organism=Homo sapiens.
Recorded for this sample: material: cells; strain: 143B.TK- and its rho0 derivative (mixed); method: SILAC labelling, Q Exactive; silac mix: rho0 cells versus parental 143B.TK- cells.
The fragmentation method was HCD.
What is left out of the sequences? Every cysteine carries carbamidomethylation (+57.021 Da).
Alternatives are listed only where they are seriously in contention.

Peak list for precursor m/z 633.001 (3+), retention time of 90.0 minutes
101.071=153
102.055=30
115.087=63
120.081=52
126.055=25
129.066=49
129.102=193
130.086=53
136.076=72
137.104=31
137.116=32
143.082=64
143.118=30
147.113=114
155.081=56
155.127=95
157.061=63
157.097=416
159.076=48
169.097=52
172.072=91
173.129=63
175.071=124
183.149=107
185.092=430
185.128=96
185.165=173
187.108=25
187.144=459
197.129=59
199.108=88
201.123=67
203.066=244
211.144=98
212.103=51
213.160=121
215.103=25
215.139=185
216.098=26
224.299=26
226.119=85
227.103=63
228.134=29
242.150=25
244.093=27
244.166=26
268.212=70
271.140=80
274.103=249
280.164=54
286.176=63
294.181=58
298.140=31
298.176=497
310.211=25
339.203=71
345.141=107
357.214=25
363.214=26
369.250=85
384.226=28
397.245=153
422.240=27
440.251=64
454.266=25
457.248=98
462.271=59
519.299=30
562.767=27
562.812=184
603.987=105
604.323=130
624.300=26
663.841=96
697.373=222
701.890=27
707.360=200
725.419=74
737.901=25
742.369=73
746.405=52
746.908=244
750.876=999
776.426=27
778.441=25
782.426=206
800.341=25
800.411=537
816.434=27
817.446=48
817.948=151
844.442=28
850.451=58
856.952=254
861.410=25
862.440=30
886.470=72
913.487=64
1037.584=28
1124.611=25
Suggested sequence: SPLVSSSDSPPRPQPAFK
Confidence: 0.99
Modifications: none
Chemical formula: C84H133N23O27
Bonds covered: 11 of 17
Organism: Homo sapiens
Measured neutral mass: 1895.981 Da
Stretches of unproven order: S7-D8, P10-Q14, P15-A16
Ions assigned:
* 101.071 = imm Q
* 120.081 = imm F
* 129.102 = y1-18
* 130.086 = y1-17
* 147.113 = y1
* 157.061 = int SS-18
* 157.097 = a2
* 169.097 = int PA
* 175.071 = int SS
* 183.149 = int PL-28
* 185.092 = b2
* 185.165 = int LV-28
* 187.108 = int VS
* 203.066 = int SD
* 211.144 = int PL
* 213.160 = int LV
* 226.119 = int PQ
* 280.164 = b3-18
* 294.181 = y2
* 298.176 = b3
* 310.211 = int PLV
* 369.250 = a4
* 397.245 = b4
* 462.271 = y4
* 519.299 = y9^2+
* 562.812 = y10^2+
* 603.987 = y17^3+
* 604.323 = y17^3+ isotope
* 663.841 = y12^2+
* 707.360 = y13^2+
* 742.369 = y14-17^2+
* 750.876 = y14^2+
* 800.411 = y15^2+
* 856.952 = y16^2+
* 1037.584 = y9